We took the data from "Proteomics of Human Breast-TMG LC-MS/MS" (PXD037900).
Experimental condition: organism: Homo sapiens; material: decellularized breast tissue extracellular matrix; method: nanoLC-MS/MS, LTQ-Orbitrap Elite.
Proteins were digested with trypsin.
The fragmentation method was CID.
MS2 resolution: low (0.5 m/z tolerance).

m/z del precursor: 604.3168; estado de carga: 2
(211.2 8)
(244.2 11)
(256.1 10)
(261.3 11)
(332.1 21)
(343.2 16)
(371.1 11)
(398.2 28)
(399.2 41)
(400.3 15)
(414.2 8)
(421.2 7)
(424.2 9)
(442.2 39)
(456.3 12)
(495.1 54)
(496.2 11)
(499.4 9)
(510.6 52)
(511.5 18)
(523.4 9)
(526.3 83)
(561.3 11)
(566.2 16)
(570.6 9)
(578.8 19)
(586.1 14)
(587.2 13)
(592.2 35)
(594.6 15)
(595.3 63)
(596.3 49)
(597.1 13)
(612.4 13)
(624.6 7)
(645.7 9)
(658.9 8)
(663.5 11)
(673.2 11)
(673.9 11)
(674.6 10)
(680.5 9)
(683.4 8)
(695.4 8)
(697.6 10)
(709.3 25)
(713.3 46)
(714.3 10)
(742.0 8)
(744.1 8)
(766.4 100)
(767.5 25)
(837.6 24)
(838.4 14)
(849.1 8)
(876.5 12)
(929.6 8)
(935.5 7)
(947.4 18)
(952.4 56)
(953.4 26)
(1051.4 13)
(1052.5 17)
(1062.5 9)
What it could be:
  GVVDAGLTYANK 0.99
PTMs: none | Molecular formula: C53H86N14O18 | Share of listed intensity explained: 52% | Order not shown by the fragments: G1-V2, N11-K12
Fragment ions: 256.1 [b3]; 332.1 [y3]; 343.2 [a4]; 371.1 [b4]; 414.2 [a5]; 424.2 [b5-H2O]; 442.2 [b5]; 495.1 [y4]; 496.2 [y4 iso1]; 526.3 [y10++]; 595.3 [precursor-H2O++]; 612.4 [b7]; 709.3 [y6]; 713.3 [b8]; 714.3 [b8 iso1]; 766.4 [y7]; 767.5 [y7 iso1]; 929.6 [b10-H2O]; 935.5 [y9-NH3]; 947.4 [b10]; 952.4 [y9]; 953.4 [y9 iso1]; 1051.4 [y10]